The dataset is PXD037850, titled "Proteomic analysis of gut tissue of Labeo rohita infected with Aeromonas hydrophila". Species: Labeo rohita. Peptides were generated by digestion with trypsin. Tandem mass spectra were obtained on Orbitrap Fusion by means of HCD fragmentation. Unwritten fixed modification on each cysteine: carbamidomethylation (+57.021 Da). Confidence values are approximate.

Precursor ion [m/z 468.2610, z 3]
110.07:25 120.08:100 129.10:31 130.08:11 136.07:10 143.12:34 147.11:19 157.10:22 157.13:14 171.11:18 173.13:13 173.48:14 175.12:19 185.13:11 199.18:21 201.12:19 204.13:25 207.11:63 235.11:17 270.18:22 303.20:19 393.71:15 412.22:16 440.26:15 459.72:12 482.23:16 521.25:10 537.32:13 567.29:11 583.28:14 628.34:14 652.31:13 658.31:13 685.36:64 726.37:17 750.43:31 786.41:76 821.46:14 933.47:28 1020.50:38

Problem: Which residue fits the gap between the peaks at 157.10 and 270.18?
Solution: Observed difference: 113.08. Matching residue: leucine or isoleucine (L/I). Residue mass: 113.08.

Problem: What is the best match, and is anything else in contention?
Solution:
* VGLLSFTGSTHVGK, 0.99

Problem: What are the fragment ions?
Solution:
- 120.08: imm. F
- 786.41: y8
- 685.36: y7
- 207.11: int. SF-CO
- 1020.50: y10
- 143.12: int. GL-CO
- 129.10: a2
- 933.47: y9
- 204.13: y2
- 110.07: imm. H
- 270.18: b3
- 157.10: b2
- 303.20: y3
- 201.12: int. LS
- 147.11: y1
- 171.11: int. GL
- 235.11: int. SF
- 440.26: y4
- 393.71: y8++
- 628.34: y6
- 173.13: int. LS-CO
- 130.08: y1-NH3
- 567.29: y11++

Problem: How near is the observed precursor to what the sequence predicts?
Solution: Expected m/z 468.2611; deviation -0.3 ppm.

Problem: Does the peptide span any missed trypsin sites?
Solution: No missed cleavages.

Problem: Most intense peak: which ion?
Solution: Identity of m/z 120.08: imm. F - the immonium ion of phenylalanine.

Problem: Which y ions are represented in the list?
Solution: y1, y2, y3, y4, y6, y7, y8, y9, y10 and y11.